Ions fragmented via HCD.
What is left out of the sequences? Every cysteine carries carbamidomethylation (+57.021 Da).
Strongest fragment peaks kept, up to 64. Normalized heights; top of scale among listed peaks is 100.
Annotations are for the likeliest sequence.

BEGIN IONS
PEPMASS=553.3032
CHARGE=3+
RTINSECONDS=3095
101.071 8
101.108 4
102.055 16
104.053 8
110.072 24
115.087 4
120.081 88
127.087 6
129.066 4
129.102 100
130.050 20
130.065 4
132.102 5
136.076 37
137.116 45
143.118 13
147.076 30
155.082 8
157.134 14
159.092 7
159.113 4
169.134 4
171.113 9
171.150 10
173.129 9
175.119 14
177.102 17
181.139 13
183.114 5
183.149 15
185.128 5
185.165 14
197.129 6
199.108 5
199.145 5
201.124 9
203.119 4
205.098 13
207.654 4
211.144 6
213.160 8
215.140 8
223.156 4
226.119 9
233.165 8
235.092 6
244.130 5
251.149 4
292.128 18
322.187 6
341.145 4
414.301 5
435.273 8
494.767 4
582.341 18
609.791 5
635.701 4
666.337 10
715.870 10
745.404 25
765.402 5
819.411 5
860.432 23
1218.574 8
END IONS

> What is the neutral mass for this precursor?
1656.888 Da [(m/z − 1.00728) × 3].

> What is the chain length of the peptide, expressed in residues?
A total of 13 residues.

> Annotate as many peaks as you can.
a1	101.108
imm F	120.081
imm Y	136.076
y1	175.119
b2-NH3	211.144
y2	322.187
y3	435.273
y7²⁺	494.767
y4	582.341
y9²⁺	609.791
y10²⁺	666.337
y11²⁺	715.870
y5	745.404
y12²⁺	765.402
y6	860.432
y9	1218.574

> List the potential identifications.
KVVLDDKDYFLFR (0.99)